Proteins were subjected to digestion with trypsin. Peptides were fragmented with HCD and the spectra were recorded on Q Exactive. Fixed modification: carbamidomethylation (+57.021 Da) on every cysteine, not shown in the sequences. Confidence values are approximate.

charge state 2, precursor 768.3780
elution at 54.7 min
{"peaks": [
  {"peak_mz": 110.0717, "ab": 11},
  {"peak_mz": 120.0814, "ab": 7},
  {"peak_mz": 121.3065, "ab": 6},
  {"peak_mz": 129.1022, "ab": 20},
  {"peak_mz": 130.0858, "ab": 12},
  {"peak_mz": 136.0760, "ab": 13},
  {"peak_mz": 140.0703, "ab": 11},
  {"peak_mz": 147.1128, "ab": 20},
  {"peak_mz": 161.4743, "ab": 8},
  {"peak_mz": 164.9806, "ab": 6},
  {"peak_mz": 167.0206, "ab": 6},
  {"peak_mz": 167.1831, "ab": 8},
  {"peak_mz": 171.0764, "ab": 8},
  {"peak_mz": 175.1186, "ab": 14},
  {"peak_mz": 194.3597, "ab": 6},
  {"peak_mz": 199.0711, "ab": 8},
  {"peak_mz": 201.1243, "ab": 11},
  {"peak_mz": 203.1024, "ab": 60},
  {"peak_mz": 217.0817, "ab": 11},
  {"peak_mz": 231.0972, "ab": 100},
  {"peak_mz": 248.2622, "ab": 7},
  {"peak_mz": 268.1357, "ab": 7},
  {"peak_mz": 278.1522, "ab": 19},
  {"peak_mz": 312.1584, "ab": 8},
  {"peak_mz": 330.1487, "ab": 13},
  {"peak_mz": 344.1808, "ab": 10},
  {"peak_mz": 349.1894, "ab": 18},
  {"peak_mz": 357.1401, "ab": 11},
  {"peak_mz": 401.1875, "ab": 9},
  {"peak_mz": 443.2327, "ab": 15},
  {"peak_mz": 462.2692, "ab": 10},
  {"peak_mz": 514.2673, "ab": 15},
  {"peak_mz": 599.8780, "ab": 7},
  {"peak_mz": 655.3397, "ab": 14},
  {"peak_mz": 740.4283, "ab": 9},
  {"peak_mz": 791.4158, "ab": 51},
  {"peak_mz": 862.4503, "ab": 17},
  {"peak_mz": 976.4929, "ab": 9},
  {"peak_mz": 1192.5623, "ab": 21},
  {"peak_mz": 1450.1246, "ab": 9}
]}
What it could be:
#1 TELSENAPTMIAMK	99%
PTMs: none
Formula: C64H110N16O23S2
Backbone bonds with an ion: 9 of 13
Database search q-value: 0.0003
Precursor neutral mass: 1534.741 Da
Assigned peaks:
* 147.1128 = y1
* 278.1522 = y2
* 349.1894 = y3
* 462.2692 = y4
* 791.4158 = y7
* 862.4503 = y8
* 976.4929 = y9
* 1192.5623 = y11
* 231.0972 = b2
* 344.1808 = b3
* 129.1022 = y1-H2O
* 130.0858 = y1-NH3
* 203.1024 = a2
* 199.0711 = internal SE-H2O
* 201.1243 = internal LS
* 217.0817 = internal SE
* 330.1487 = internal PTM
* 401.1875 = internal APTM
* 443.2327 = internal PTMI
* 514.2673 = internal PTMIA